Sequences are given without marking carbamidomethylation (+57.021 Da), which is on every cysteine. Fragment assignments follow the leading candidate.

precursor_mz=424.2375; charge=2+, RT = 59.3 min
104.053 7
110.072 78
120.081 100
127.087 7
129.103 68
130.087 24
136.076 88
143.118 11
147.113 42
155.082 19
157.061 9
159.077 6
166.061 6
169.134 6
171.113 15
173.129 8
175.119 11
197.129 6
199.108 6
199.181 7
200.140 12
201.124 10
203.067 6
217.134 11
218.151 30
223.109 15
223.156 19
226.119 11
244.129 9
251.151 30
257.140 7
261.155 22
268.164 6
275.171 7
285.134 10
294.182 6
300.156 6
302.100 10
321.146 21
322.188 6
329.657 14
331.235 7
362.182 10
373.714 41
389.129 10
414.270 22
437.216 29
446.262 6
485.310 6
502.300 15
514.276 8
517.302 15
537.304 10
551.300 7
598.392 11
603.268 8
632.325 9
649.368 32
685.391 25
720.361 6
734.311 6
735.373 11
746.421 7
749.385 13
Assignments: imm(F) 120.081; y1-H2O 129.103; y1 147.113; y7²⁺ 373.714; y6 649.368; y2 218.151; y1-NH3 130.087; a2 171.113; y5 502.300; y2-H2O 200.140; y2-NH3 201.124; y7 746.421; y3 275.171; b2 199.108
Proposed sequence: TPFNIGAK
Chance of being right: 0.99
Modified residues: none
Molecular formula: C39H62N10O11
Calculated monoisotopic mass: 846.4600 Da
Precursor mass error: +0.6 ppm
Matched intensity: 37%
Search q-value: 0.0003
Measured neutral mass: 846.460 Da
Order not shown by the fragments: N4-I5

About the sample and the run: The sample was digested using trypsin. Fragmentation | HCD.